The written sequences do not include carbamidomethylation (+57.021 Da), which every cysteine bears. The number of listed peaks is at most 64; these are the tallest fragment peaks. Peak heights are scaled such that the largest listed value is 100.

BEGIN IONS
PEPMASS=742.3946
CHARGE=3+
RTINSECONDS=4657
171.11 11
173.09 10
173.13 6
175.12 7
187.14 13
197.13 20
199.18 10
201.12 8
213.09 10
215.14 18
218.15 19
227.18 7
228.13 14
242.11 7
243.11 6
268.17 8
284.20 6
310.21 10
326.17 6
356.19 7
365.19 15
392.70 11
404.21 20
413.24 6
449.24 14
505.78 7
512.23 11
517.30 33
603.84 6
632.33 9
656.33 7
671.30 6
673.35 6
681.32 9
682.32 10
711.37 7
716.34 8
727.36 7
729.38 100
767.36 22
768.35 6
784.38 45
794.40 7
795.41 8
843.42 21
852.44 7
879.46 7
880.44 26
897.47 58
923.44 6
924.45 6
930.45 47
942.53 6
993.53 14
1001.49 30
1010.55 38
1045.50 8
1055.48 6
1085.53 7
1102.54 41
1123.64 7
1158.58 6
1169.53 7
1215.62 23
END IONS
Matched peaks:
* 218.15 = y(2) +AK
* 404.21 = y(4) +GE
* 517.30 = y(5) +L
* 632.33 = y(6) +D
* 729.38 = y(7) +P
* 365.19 = y(7)++
* 843.42 = y(8) +N
* 930.45 = y(9) +S
* 1001.49 = y(10) +A
* 1102.54 = y(11) +T
* 1215.62 = y(12) +I
* 171.11 = b(2) +IG
* 284.20 = b(3) +L
* 413.24 = b(4) +E
* 656.33 = b(6) +EN
* 784.38 = b(7) +Q
* 897.47 = b(8) +L
* 1010.55 = b(9) +I
* 1123.64 = b(10) +I
* 201.12 = y(2)-NH3
* 711.37 = y(7)-H2O
* 767.36 = b(7)-NH3
* 879.46 = b(8)-H2O
* 880.44 = b(8)-NH3
* 993.53 = b(9)-NH3
* 173.09 = TA internal
* 187.14 = IT-CO internal
* 197.13 = IT-H2O internal
* 199.18 = LI-CO internal
* 213.09 = PD internal
* 215.14 = IT internal
* 227.18 = LI internal
* 243.11 = NQ internal
* 326.17 = PDL internal
* 356.19 = NQL internal
* 512.23 = PDLGE internal
Peptide candidates:
1. IGLEENQLIITASNPDLGEAK (99%)
Modifications: none
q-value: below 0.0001
From protein: Beta sliding clamp (dnaN, Q1DFQ6)
Taxon: Myxococcus xanthus

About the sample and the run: The sample derives from Myxococcus xanthus DK 1622. Experimental condition: strain: DK1622 derivative. Digestion of the proteins employed trypsin. The mass spectrometer used for acquisition was Q Exactive.